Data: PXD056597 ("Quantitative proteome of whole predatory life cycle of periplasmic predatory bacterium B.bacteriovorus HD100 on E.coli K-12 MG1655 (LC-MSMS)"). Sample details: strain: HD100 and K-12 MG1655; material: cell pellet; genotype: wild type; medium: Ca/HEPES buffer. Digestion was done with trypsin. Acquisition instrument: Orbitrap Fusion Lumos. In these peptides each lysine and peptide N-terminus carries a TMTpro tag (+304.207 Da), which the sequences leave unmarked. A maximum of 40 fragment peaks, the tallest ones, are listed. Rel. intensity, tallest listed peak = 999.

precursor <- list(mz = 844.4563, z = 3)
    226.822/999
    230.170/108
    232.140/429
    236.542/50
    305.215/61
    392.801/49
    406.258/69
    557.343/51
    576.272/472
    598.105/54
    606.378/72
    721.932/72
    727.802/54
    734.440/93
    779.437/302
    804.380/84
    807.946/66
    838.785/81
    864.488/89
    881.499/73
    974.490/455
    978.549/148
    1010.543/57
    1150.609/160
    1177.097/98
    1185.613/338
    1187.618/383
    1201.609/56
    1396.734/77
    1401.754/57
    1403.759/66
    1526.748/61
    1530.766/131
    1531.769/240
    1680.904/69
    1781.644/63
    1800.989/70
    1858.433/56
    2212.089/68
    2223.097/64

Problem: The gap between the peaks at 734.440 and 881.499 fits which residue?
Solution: The residue mass of phenylalanine (F) is 147.068, which matches the gap of 147.059.

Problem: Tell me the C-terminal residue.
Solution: R (arginine).

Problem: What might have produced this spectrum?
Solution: TLSQFEKDGLIDQTDGR, 0.99

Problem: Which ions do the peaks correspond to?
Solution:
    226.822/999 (?)
    230.170/108 (?)
    232.140/429 (y2)
    236.542/50 (?)
    305.215/61 (whole tag)
    392.801/49 (?)
    406.258/69 (b1)
    557.343/51 (?)
    576.272/472 (y5)
    598.105/54 (?)
    606.378/72 (b3)
    721.932/72 (b7(2+))
    727.802/54 (?)
    734.440/93 (b4)
    779.437/302 (b8(2+))
    804.380/84 (y7)
    807.946/66 (b9(2+))
    838.785/81 (parent-NH3(3+))
    864.488/89 (b10(2+))
    881.499/73 (b5)
    974.490/455 (y9)
    978.549/148 (b12(2+))
    1010.543/57 (b6)
    1150.609/160 (b15(2+))
    1177.097/98 (?)
    1185.613/338 (?)
    1187.618/383 (?)
    1201.609/56 (?)
    1396.734/77 (?)
    1401.754/57 (?)
    1403.759/66 (?)
    1526.748/61 (?)
    1530.766/131 (?)
    1531.769/240 (?)
    1680.904/69 (?)
    1781.644/63 (?)
    1800.989/70 (?)
    1858.433/56 (?)
    2212.089/68 (?)
    2223.097/64 (?)

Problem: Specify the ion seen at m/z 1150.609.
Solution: For m/z 1150.609, the assignment is b15(2+): the first 15 residues (TLSQFEKDGLIDQTD), charge 2+.

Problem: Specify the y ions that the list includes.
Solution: y2, y5, y7 and y9.